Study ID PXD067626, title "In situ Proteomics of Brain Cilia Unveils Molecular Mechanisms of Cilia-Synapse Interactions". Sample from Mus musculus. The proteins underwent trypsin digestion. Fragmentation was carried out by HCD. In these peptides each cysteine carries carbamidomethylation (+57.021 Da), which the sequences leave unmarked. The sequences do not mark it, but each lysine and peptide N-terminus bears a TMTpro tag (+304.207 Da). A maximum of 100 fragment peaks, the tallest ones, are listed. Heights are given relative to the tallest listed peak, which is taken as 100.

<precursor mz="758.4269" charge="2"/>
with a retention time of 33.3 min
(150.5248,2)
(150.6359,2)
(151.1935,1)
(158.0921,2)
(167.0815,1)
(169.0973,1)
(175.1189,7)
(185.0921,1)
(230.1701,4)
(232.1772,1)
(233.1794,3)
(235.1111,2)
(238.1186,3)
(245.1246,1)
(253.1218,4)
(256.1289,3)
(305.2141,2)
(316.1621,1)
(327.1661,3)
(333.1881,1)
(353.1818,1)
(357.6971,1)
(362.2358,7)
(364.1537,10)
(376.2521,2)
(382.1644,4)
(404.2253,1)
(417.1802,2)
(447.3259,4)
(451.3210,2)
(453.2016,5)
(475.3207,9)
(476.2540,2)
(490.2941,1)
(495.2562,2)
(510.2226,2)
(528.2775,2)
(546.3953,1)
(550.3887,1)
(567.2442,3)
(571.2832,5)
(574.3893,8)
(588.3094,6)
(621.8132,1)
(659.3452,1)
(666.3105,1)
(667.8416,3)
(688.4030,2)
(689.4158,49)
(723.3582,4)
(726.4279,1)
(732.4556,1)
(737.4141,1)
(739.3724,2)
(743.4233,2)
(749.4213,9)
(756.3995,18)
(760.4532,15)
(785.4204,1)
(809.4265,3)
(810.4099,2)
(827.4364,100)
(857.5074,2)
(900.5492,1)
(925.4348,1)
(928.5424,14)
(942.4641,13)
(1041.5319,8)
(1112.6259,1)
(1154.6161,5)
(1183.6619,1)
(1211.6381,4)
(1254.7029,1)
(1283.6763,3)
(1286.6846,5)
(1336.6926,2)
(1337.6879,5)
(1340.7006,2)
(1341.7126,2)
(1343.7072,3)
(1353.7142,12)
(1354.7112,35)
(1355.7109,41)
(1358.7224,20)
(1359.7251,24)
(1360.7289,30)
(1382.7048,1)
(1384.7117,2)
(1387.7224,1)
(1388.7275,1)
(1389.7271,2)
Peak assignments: {"y1": 175.12, "y3": 333.19, "y4": 404.23, "y6": 588.31, "y7": 659.35, "y8": 756.40, "y9": 827.44, "y10": 942.46, "y11": 1041.53, "y12": 1154.62, "b1": 362.24, "b2": 475.32, "b3": 574.39, "b4": 689.42, "b5": 760.45, "b6": 857.51, "b7": 928.54, "b9": 1112.63, "b10": 1183.66, "b11": 1254.70, "y1-NH3": 158.09, "y2-NH3": 245.12, "y3-NH3": 316.16, "y6-NH3": 571.28, "y8-NH3": 739.37, "y9-H2O": 809.43, "y9-NH3": 810.41, "y10-NH3": 925.43, "a2": 447.33, "a3": 546.40, "a5": 732.46, "a7": 900.55, "p-H2O^2+": 749.42, "int PS-H2O": 167.08, "int AP": 169.10, "int PS": 185.09, "int APS-H2O": 238.12, "int APS": 256.13, "int APSA": 327.17, "int PAPS": 353.18, "int PAPSAA": 495.26, "whole tag": 305.21}
Leading candidate: GLVDAPAPSAASR (0.99)
PTMs: only the fixed ones
Formula: C59[13C]7H111N17[15N]2O21
Calculated mass: 1514.8377 Da
Error: +1.0 ppm
Intensity explained: 54%
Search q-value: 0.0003
Protein match: Synapsin-2 (Syn2, Q64332)
Species: Mus musculus
Order not fixed by the main ion series: P8-S9